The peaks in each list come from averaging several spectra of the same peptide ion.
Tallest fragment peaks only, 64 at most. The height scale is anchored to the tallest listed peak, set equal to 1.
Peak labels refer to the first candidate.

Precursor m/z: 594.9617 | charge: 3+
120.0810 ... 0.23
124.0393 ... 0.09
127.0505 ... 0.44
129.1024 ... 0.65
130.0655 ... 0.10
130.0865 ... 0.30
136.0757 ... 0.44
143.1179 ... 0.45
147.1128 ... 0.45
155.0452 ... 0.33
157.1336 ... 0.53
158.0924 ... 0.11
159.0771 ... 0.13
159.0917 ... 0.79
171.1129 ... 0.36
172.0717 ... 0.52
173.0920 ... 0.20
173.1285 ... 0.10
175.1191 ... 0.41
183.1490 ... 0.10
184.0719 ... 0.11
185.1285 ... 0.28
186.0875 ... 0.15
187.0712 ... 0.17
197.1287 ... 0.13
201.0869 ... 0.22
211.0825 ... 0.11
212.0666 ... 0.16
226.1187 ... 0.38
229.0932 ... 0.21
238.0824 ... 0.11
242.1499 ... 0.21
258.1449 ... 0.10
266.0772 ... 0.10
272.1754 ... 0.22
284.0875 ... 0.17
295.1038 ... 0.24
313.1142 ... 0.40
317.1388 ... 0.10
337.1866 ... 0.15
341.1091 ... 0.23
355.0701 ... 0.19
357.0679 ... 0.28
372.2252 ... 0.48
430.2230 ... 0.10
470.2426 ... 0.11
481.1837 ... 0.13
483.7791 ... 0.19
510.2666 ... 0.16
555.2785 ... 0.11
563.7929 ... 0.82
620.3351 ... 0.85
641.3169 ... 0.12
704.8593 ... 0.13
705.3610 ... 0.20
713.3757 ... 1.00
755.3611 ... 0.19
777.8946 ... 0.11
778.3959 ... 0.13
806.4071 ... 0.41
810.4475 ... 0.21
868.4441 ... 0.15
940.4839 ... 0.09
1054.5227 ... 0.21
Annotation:
  147.11 y1 +K
  372.23 y3 +PQ
  810.45 y7
  483.78 y8++ +R
  563.79 y9++ +C[Carbamidomethyl]
  620.34 y10++ +I
  777.89 y12++ +EW
  806.41 y13++ +G
  172.07 b2 +GN
  229.09 b3 +G
  129.10 y1-H2O
  130.09 y1-NH3
  258.14 y2-NH3
  555.28 y9-NH3++
  704.86 y11-NH3++
  155.05 b2-NH3
  211.08 b3-H2O
  212.07 b3-NH3
  341.11 b4-NH3
  159.08 internal GE-CO
  187.07 internal GE
  226.12 internal PQ
  317.14 internal C[Carbamidomethyl]R
  430.22 internal IC[Carbamidomethyl]R
  159.09 immonium W
  705.36 y11-NH3++ isotope
  778.40 y12++ isotope
Candidate sequences:
  GNGEWIC[Carbamidomethyl]RPLNNPQK | very high
Formula: C76H119N25O23S
Taxon: Escherichia coli

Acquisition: The sample originates from Escherichia coli. The experiment used HCD for fragmentation.